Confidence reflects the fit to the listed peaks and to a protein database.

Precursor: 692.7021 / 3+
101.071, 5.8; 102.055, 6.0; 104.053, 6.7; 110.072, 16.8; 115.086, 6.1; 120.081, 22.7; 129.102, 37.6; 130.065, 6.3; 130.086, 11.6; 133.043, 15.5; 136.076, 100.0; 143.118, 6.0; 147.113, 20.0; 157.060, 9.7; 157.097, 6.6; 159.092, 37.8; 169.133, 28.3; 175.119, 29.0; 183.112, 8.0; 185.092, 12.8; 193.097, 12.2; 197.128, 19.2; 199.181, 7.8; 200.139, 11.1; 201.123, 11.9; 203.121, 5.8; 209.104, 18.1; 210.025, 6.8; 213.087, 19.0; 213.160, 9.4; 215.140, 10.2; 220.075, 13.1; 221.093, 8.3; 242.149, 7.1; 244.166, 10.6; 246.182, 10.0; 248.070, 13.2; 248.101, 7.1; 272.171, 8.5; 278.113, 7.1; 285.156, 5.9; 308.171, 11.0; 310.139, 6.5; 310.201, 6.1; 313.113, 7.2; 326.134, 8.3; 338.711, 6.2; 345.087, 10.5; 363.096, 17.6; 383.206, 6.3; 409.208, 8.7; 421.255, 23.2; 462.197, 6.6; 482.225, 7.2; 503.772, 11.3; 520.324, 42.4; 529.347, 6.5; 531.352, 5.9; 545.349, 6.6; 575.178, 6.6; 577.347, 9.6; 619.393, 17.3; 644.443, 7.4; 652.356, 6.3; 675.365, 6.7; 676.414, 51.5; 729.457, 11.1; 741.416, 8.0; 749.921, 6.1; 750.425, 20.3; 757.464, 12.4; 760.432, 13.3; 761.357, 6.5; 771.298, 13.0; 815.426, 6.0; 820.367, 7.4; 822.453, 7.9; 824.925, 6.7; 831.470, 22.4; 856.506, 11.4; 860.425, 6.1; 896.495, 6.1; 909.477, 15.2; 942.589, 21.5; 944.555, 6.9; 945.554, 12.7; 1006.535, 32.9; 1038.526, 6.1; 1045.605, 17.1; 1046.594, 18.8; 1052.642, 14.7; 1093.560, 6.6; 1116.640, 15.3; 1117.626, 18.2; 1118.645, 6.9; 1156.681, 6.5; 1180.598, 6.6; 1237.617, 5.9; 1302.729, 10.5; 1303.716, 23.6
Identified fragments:
147.113 y1
246.182 y2
545.349 y4
822.453 y6
909.477 y7
1006.535 y8
503.772 y8++
1093.560 y9
1180.598 y10
1237.617 y11
209.104 b2
308.171 b3
421.255 b4
520.324 b5
619.393 b6
310.201 b6++
676.414 b7
338.711 b7++
896.495 b9
129.102 y1-H2O
130.086 y1-NH3
278.113 GYG internal
462.197 PSNY internal
761.357 PSNYWL internal
110.072 imm(H)
136.076 imm(Y)
159.092 imm(W)
Plausible peptides: {"HAVLVVGYGSSPSNYWLVK": 0.99}
PTMs: none; Precursor error: +0.2 ppm; Matched intensity: 40%; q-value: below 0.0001; Observed mass: 2075.084 Da; Residues whose order the peaks leave open: H1-A2, N14-Y15, W16-L17
Likely also present: C(+57.02)SDPDPVWATLAQESIKR [z=3] - y1 175.119, b2 248.070, b3 363.096, b5 575.178, y6 760.432, b7 771.298, y7 831.470, y8 944.555, y9 1045.605, y10 1116.640

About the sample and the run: Taxonomy: Dreissena rostriformis bugensis. Conditions of this sample: material: digestive gland. The protein sample was treated with trypsin for digestion. The data come from Q Exactive HF-X.